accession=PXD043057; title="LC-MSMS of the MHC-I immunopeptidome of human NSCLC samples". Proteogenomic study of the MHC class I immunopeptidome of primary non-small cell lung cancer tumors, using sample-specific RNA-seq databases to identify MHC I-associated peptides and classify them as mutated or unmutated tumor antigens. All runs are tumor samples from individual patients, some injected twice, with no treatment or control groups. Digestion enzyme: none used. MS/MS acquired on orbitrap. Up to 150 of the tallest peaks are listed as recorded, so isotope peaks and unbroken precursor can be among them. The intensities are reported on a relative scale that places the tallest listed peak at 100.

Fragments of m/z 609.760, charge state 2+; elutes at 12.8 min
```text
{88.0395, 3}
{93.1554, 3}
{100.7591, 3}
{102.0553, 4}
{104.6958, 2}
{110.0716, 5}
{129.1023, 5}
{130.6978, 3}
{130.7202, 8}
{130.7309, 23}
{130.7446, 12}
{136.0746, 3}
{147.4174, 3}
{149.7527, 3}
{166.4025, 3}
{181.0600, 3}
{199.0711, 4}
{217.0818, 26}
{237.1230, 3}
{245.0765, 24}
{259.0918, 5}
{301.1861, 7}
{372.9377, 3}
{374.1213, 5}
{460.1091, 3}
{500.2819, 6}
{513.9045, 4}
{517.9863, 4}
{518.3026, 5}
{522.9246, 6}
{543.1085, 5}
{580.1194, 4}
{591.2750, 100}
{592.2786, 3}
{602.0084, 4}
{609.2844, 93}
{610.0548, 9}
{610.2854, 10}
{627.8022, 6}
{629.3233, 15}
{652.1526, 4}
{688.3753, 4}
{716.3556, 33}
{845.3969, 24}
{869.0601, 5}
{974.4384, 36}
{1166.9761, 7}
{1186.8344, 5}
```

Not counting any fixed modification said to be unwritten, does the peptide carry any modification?
Negative.

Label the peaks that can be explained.
301.1861 y3; 500.2819 y5; 629.3233 y6; 716.3556 y7; 845.3969 y8; 974.4384 y9; 245.0765 b2; 374.1213 b3; 129.1023 y1-H2O; 88.0395 a1; 217.0818 a2; 259.0918 EE internal; 102.0553 imm(E)

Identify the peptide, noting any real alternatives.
{"DEEESEAQGPK": "99%"}